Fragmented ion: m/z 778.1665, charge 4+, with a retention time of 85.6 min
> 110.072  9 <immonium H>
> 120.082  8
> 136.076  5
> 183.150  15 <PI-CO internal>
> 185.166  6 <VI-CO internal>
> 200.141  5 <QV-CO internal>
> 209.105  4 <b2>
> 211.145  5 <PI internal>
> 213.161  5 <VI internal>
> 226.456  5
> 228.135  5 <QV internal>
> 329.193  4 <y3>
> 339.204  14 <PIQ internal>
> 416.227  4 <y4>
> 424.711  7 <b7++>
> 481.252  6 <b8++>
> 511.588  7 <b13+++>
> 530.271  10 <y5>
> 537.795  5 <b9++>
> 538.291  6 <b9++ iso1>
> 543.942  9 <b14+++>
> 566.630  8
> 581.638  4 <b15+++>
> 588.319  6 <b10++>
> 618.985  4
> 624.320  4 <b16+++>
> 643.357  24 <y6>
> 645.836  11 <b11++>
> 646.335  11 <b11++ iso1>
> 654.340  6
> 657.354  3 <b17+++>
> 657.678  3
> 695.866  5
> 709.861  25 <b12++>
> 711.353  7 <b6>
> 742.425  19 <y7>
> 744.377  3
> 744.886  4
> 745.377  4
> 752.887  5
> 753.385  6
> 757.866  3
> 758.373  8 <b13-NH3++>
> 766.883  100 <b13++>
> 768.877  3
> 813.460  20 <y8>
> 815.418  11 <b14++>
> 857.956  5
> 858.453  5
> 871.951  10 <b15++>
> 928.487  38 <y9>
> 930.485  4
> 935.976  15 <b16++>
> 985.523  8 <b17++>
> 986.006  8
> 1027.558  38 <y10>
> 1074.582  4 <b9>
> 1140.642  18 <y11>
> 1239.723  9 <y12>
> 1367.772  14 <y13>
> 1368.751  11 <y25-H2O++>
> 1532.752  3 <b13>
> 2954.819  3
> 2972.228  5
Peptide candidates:
1. HAM[Oxidation]EIIHLLTDQNPIQVIVDAVINSGPR	99%
Mods: oxidation on M3 | Molecular formula: C136H225N39O42S | Calculated mass: 3108.6390 Da | Bond coverage: 21 of 27 | Neutral mass: 3108.637 Da

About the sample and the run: Digestion enzyme: trypsin. The fragments were produced by HCD.